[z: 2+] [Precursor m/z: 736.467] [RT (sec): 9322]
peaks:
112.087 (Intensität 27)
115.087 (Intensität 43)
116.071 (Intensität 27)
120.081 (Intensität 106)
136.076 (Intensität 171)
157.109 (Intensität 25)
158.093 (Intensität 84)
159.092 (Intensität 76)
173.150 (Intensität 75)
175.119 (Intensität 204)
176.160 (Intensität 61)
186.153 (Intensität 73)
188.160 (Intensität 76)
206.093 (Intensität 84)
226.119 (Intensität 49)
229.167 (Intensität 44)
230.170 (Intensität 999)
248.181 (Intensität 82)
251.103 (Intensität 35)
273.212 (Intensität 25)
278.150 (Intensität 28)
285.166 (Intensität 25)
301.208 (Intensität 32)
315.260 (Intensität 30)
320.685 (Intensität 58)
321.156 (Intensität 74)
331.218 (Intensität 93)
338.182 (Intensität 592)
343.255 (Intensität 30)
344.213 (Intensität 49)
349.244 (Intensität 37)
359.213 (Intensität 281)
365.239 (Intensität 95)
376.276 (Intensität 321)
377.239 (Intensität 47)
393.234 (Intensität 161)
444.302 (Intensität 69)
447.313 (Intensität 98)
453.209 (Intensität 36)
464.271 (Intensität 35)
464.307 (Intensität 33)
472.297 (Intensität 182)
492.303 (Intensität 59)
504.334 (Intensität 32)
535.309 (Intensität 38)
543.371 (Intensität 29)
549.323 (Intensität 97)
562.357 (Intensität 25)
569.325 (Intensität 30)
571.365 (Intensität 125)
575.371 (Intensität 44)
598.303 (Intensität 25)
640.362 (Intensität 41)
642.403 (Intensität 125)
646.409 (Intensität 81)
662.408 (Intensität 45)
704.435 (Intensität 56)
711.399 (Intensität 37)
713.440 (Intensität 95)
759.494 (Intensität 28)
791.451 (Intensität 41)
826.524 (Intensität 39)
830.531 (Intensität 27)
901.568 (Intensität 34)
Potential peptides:
- (tmt)-EIVAAIAQAK(tmt) (99%)
Mods: a TMT 6/10/11-plex tag on the N-terminus and a TMT 6/10/11-plex tag on K10 | Monoisotopic mass: 1470.9176 Da | Cleavages seen: 9 of 9 | Observed mass: 1470.919 Da | Peptide ends: one end was not made by the enzyme | Residues the ladder does not order: none
Assigned peaks: y1 376.276, y2 447.313, y3 575.371, y4 646.409, y5 759.494, y6 830.531, y7 901.568, b1 359.213, b2 472.297, b3 571.365, b4 642.403, b5 713.440, b6 826.524, a1 331.218, a2 444.302, a3 543.371, whole tag 230.170

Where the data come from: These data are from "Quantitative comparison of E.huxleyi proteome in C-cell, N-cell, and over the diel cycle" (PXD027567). Sample source (organism): Emiliania huxleyi. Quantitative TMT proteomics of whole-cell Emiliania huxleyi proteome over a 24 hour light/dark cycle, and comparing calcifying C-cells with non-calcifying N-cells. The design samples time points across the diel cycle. Cleavage enzyme: trypsin. Spectra were acquired by HCD fragmentation; the instrument was Q Exactive HF.